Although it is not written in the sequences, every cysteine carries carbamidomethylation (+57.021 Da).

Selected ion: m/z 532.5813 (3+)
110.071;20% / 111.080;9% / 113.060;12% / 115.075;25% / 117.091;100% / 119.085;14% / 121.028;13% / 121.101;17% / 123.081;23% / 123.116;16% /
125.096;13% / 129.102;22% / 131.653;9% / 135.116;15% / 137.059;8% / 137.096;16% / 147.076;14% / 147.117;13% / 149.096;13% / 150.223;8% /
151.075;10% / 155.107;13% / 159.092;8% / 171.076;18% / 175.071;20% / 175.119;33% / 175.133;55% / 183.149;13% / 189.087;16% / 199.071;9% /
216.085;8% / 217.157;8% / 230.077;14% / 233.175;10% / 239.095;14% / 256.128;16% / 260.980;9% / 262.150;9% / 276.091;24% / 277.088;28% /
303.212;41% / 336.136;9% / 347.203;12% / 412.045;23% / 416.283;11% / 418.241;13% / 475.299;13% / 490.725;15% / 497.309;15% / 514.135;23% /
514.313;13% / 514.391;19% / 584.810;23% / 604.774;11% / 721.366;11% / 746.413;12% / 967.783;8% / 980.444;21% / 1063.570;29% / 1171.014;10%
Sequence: no peptide assigned
Observed mass: 1594.722 Da

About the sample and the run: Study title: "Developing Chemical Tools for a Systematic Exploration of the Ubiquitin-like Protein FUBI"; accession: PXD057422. Sample: Homo sapiens. Sample conditions: strain: HEK293T; material: cell lysate pulldown; extract: neutravidin affinity pulldown. Proteins were digested with trypsin. The data come from Orbitrap Exploris 480. The peak lists were processed by MaxQuant, which moves fragments of known charge to their 1+ m/z.